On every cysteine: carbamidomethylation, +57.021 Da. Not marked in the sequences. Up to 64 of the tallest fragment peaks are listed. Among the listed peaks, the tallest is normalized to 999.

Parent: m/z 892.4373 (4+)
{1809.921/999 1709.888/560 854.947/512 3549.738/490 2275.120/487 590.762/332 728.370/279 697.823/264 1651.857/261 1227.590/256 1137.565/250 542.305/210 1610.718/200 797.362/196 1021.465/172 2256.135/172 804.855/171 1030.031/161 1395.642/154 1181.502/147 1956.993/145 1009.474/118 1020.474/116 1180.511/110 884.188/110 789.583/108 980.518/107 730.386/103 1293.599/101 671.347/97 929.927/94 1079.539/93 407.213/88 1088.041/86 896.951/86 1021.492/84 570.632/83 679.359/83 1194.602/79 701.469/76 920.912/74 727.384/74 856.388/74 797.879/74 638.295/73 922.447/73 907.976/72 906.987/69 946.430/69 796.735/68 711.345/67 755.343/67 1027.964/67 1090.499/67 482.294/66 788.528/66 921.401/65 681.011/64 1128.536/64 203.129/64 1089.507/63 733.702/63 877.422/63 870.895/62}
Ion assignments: 542.305 -> y(6) | 679.359 -> y(7) +H | 922.447 -> y(9) +NE | 1009.474 -> y(10) +S | 1227.590 -> y(12) +AF | 727.384 -> y(14)^2 +LI | 1651.857 -> y(16) +PT | 854.947 -> y(17)^2 +G | 1809.921 -> y(18) +T | 1956.993 -> y(19) +F | 1137.565 -> y(22)^2 +TDT | 728.370 -> b(7) | 1020.474 -> b(9) +YE | 1180.511 -> b(10) +C | 590.762 -> b(10)^2 | 1293.599 -> b(11) +L | 697.823 -> b(12)^2 +T | 755.343 -> b(13)^2 +D | 1610.718 -> b(14) +T | 929.927 -> b(16)^2 +FT | 896.951 -> y(18)-17^2 | 2256.135 -> y(22)-18 | 711.345 -> b(7)-17 | 638.295 -> b(11)-18^2 | 797.362 -> b(14)-17^2 | 870.895 -> b(15)-17^2 | 920.912 -> b(16)-18^2 | 921.401 -> b(16)-17^2
Best hit: RAVQGTDYECLTDTFTGPTLIAFSNEHPGAAAR
ID confidence: 0.99
Modifications: only the fixed ones
Molecular formula: C154H236N44O52S
Theoretical neutral mass: 3565.6896 Da
Precursor error: +8.5 ppm
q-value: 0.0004

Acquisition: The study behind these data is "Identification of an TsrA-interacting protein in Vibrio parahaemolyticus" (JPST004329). Experimental condition: organism: Vibrio parahaemolyticus; strain: RIMD2210633. Peptides were produced with trypsin as the protease.